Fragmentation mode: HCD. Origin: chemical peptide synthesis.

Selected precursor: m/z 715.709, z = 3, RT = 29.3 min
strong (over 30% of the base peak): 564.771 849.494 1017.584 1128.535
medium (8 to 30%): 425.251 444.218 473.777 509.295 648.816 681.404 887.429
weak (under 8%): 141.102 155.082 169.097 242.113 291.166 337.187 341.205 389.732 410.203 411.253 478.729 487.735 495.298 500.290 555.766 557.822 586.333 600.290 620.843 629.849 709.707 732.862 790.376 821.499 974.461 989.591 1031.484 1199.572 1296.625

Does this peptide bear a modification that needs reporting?
Yes; carbamidomethylation on C17.

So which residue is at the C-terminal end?
K, that is, lysine.

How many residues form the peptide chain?
22 amino acid residues.

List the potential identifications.
* PARLATAPAPAPGSPPC[Carbamidomethyl]ELSGK	very strong

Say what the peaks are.
291.166: y3 | 790.376: y7 | 887.429: y8 | 444.218: y8++ | 974.461: y9 | 487.735: y9++ | 1031.484: y10 | 1128.535: y11 | 564.771: y11++ | 1199.572: y12 | 600.290: y12++ | 1296.625: y13 | 648.816: y13++ | 732.862: y15++ | 169.097: b2 | 681.404: b7 | 341.205: b7++ | 389.732: b8++ | 849.494: b9 | 425.251: b9++ | 473.777: b10++ | 1017.584: b11 | 509.295: b11++ | 557.822: b12++ | 586.333: b13++ | 629.849: b14++ | 478.729: y9-H2O++ | 555.766: y11-H2O++ | 500.290: b11-H2O++ | 620.843: b14-H2O++ | 141.102: a2 | 821.499: a9 | 989.591: a11 | 709.707: precursor-H2O+++ | 155.082: int(PG) | 242.113: int(PGS) | 337.187: int(APAP) | 410.203: int(PAPGS)